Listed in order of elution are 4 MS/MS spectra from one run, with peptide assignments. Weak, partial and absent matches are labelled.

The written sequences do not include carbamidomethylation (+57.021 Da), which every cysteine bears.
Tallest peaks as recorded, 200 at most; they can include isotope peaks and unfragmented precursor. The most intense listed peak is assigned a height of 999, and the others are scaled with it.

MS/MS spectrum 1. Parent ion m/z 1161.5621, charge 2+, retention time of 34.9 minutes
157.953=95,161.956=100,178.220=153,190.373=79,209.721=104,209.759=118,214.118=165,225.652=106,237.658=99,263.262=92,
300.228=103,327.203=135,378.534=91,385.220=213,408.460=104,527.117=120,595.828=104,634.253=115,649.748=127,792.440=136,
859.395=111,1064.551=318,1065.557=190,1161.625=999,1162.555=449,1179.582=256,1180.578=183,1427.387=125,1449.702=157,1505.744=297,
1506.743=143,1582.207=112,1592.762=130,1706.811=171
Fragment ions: 1064.551 -> y9+, 1505.744 -> y14+, 1179.582 -> y10+, 385.220 -> y3+, 1065.557 -> y9+ M+1, 1180.578 -> y10+ M+1, 1706.811 -> y16+, 214.118 -> b3+, 1506.743 -> y14+ M+1, 792.440 -> y6+, 327.203 -> b4+, 1592.762 -> y15+
Peptide call: GGVLAM[Oxidation]ANSGPATN[Deamidated]GSQFFITHK (confidence 90%)
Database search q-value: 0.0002; Observed mass: 2321.110 Da

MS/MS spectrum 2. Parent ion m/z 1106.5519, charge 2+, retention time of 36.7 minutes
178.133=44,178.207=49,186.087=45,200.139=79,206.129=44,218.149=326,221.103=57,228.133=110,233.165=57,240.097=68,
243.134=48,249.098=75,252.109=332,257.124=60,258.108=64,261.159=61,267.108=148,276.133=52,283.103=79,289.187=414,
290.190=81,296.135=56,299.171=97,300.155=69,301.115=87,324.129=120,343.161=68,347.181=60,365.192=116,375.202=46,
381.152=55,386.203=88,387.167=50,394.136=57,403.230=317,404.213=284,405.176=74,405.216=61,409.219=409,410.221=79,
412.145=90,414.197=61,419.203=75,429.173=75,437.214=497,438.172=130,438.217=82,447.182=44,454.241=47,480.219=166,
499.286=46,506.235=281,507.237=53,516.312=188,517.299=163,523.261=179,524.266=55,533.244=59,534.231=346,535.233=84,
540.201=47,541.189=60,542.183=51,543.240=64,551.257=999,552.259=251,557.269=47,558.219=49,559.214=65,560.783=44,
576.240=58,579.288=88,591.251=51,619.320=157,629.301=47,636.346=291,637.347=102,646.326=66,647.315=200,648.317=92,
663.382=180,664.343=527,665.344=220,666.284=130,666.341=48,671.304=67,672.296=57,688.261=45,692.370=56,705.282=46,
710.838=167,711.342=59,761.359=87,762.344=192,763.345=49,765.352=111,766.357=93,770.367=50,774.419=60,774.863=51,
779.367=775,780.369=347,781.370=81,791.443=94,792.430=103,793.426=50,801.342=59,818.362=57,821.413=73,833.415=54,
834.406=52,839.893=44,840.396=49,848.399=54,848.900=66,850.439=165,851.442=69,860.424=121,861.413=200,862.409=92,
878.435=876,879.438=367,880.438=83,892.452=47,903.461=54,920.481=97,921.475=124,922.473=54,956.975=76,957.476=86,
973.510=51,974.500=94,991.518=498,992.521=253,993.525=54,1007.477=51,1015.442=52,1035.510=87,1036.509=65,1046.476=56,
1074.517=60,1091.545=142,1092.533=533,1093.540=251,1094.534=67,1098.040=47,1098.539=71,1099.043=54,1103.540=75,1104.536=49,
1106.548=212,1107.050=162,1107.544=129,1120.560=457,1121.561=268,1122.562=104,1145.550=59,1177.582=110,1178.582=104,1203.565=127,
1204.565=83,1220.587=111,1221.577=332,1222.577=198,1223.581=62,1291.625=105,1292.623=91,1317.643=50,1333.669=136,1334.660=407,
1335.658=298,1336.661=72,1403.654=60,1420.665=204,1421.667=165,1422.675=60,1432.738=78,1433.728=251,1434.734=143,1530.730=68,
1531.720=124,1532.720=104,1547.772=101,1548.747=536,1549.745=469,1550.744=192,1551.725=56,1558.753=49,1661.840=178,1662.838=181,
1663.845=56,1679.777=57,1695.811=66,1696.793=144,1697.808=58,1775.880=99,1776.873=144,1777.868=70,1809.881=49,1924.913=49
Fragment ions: 551.257 -> b5+, 878.435 -> b8+, 779.367 -> b7+, 1548.747 -> y14+, 1092.533 -> y10+, 664.343 -> b6+, 991.518 -> b9+, 437.214 -> b4+, 1549.745 -> y14+ M+1, 1120.560 -> b10+, 289.187 -> y3+, 409.219 -> a4+, 1334.660 -> y12+, 879.438 -> b8+ M+1, 780.369 -> b7+ M+1, 534.231 -> b5-NH3+, 1221.577 -> y11+, 252.109 -> int(HN), 218.149 -> y2+, 403.230 -> y4+, 1335.658 -> y12+ M+1, 636.346 -> a6+, 1121.561 -> b10+ M+1, 992.521 -> b9+ M+1, 552.259 -> b5+ M+1, 1093.540 -> y10+ M+1, 1433.728 -> y13+, 665.344 -> b6+ M+1, 1106.548 -> precursor++, 1420.665 -> b13+, 861.413 -> b8-NH3+, 647.315 -> b6-NH3+, 1222.577 -> y11+ M+1, 762.344 -> b7-NH3+, 1550.744 -> y14+ M+2, 516.312 -> y5+, 1662.838 -> y15+ M+1, 663.382 -> y6+, 523.261 -> a5+, 1661.840 -> y15+, 710.838 -> b13++, 480.219 -> int(HNID), 850.439 -> a8+, 1421.667 -> b13+ M+1, 1107.050 -> precursor++ M+1, 267.108 -> int(EH), 1776.873 -> y16+ M+1, 1696.793 -> b15+, 1434.734 -> y13+ M+1, 438.172 -> int(GEHN), 1107.544 -> precursor++ M+2, 1203.565 -> y11-H2O+, 921.475 -> y8+, 860.424 -> b8-H2O+, 324.129 -> int(GEH), 365.192 -> int(HNI), 1177.582 -> b11+, 228.133 -> int(NI), 1291.625 -> b12+, 1178.582 -> b11+ M+1, 1122.562 -> b10+ M+2, 792.430 -> y7+, 637.347 -> a6+ M+1, 1775.880 -> y16+, 299.171 -> int(INA), 974.500 -> b9-NH3+, 862.409 -> b8-NH3+ M+1, 648.317 -> b6-NH3+ M+1, 1292.623 -> b12+ M+1, 386.203 -> y4-NH3+, 301.115 -> int(EGN), 761.359 -> b7-H2O+, 1035.510 -> y9+, 957.476 -> y17++ M+1, 535.233 -> b5-NH3+ M+1, 1204.565 -> y11-H2O+ M+1, 880.438 -> b8+ M+2, 438.217 -> b4+ M+1, 290.190 -> y3+ M+1, 781.370 -> b7+ M+2, 410.221 -> a4+ M+1, 200.139 -> y2-H2O+, 283.103 -> int(EGN-H2O), 956.975 -> y17++, 419.203 -> b4-H2O+, 1103.540 -> b10-NH3+, 249.098 -> int(EH-H2O), 1336.661 -> y12+ M+2, 1098.539 -> precursor-NH3++ M+1, 1777.868 -> y16+ M+2, 300.155 -> b3+, 851.442 -> a8+ M+1, 1530.730 -> y14-H2O+, 343.161 -> int(NID), 1094.534 -> y10+ M+2, 848.900 -> b15++, 1036.509 -> y9+ M+1, 1223.581 -> y11+ M+2, 414.197 -> int(LEGN), 261.159 -> int(FI), 1422.675 -> b13+ M+2, 1074.517 -> y10-H2O+, 257.124 -> int(NAA), 1403.654 -> b13-NH3+, 533.244 -> b5-H2O+, 711.342 -> b13++ M+1, 1697.808 -> b15+ M+1, 233.165 -> int(FI-CO), 1663.845 -> y15+ M+2, 381.152 -> int(EHN), 524.266 -> a5+ M+1, 993.525 -> b9+ M+2, 1099.043 -> precursor-NH3++ M+2, 903.461 -> y8-H2O+, 922.473 -> y8+ M+1, 973.510 -> b9-H2O+, 1317.643 -> y12-NH3+, 793.426 -> y7+ M+1, 1809.881 -> b16+, 763.345 -> b7-NH3+ M+1, 840.396 -> b15-H2O++ M+1, 1104.536 -> b10-NH3+ M+1, 243.134 -> int(LE), 1098.040 -> precursor-NH3++, 499.286 -> y5-NH3+, 375.202 -> int(FIN), 186.087 -> int(NA), 560.783 -> b10++, 839.893 -> b15-H2O++
Peptide call: LGEHNIDVLEGNEQ[Deamidated]FINAAK (confidence 90%); LGEHNIDVLEGNEQFIN[Deamidated]AAK (confidence 10%)
The site of the modification is ambiguous.
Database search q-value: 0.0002; Observed mass: 2211.089 Da

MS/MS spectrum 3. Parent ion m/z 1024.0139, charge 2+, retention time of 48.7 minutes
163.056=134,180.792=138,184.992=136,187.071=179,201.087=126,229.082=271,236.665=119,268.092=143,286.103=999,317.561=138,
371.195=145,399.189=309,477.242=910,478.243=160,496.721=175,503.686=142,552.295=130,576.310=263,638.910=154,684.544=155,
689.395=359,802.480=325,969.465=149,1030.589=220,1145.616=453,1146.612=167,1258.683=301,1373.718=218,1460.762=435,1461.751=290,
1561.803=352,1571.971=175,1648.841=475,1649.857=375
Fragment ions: 286.103 -> b3+, 477.242 -> y5+, 1648.841 -> y16+, 1145.616 -> y11+, 1460.762 -> y14+, 1649.857 -> y16+ M+1, 689.395 -> y7+, 1561.803 -> y15+, 802.480 -> y8+, 399.189 -> b4+, 229.082 -> b2+, 576.310 -> y6+, 1030.589 -> y10+, 1373.718 -> y13+, 1146.612 -> y11+ M+1, 478.243 -> y5+ M+1, 371.195 -> a4+, 268.092 -> b3-H2O+, 201.087 -> a2+
Peptide call: [Acetyl]-DAGLSTSDIDEVILVGGSTR (confidence 75%)
Observed mass: 2046.013 Da

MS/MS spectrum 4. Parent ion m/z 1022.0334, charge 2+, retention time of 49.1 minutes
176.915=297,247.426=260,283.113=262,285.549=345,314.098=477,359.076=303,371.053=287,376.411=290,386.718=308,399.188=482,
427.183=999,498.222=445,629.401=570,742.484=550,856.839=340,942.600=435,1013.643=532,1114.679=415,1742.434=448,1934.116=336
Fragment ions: 427.183 -> b4+, 629.401 -> y6+, 742.484 -> y7+, 1013.643 -> y10+, 399.188 -> a4+, 314.098 -> b3+, 498.222 -> b5+, 942.600 -> y9+, 1114.679 -> y11+
Peptide call: TN[Ammonia-loss]DLAGDGTTTATVLAQAIVK (confidence 40%)
Observed mass: 2042.052 Da

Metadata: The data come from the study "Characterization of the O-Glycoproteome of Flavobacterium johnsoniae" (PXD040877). The sample was prepared from Flavobacterium johnsoniae UW101. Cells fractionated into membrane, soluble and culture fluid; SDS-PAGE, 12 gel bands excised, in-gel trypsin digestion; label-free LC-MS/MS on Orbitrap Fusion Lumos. The sample: strain: UW101; extract: SDS-PAGE gel bands, trypsin digest. The digest was prepared with trypsin. Data were collected on Orbitrap Fusion Lumos.